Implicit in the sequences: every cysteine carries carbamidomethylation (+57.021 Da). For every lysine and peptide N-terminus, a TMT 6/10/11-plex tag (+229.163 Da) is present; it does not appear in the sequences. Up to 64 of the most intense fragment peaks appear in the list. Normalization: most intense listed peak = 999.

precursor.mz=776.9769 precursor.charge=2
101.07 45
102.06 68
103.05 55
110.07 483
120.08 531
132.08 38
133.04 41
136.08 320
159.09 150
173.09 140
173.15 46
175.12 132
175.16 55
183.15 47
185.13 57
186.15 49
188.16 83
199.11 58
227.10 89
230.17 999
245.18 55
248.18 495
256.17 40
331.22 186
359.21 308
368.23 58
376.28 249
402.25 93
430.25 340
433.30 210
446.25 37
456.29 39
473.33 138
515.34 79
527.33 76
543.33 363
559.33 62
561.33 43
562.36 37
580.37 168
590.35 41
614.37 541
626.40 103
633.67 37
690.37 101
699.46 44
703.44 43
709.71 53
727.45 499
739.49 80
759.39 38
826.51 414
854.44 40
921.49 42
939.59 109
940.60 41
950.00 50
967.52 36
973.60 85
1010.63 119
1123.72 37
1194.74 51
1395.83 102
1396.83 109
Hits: {"EALAIVFFGK": "99%"}
Modifications: only the fixed ones
Molecular formula: C70[13C]8H123N13[15N]2O17
Explained intensity: 50%
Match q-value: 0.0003
Order taken from the database: I5-F7
Ions assigned:
101.07 45 "?"
102.06 68 "imm E"
103.05 55 "?"
110.07 483 "?"
120.08 531 "imm F"
132.08 38 "?"
133.04 41 "?"
136.08 320 "?"
159.09 150 "?"
173.09 140 "?"
173.15 46 "?"
175.12 132 "?"
175.16 55 "?"
183.15 47 "?"
185.13 57 "int. AL"
186.15 49 "?"
188.16 83 "?"
199.11 58 "?"
227.10 89 "?"
230.17 999 "tag ion"
245.18 55 "?"
248.18 495 "?"
256.17 40 "int. ALA"
331.22 186 "a1+"
359.21 308 "b1+"
368.23 58 "?"
376.28 249 "y1+"
402.25 93 "a2+"
430.25 340 "b2+"
433.30 210 "y2+"
446.25 37 "?"
456.29 39 "?"
473.33 138 "?"
515.34 79 "a3+"
527.33 76 "?"
543.33 363 "b3+"
559.33 62 "?"
561.33 43 "?"
562.36 37 "y8++"
580.37 168 "y3+"
590.35 41 "?"
614.37 541 "b4+"
626.40 103 "?"
633.67 37 "?"
690.37 101 "?"
699.46 44 "?"
703.44 43 "?"
709.71 53 "?"
727.45 499 "?"
739.49 80 "?"
759.39 38 "?"
826.51 414 "?"
854.44 40 "?"
921.49 42 "?"
939.59 109 "y6+"
940.60 41 "?"
950.00 50 "?"
967.52 36 "?"
973.60 85 "b7+"
1010.63 119 "y7+"
1123.72 37 "y8+"
1194.74 51 "y9+"
1395.83 102 "?"
1396.83 109 "?"

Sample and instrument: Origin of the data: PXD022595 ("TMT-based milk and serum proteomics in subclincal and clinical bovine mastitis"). Organism: Bos taurus. Conditions of this sample: material: serum. enzyme=trypsin. Acquisition instrument: Q Exactive.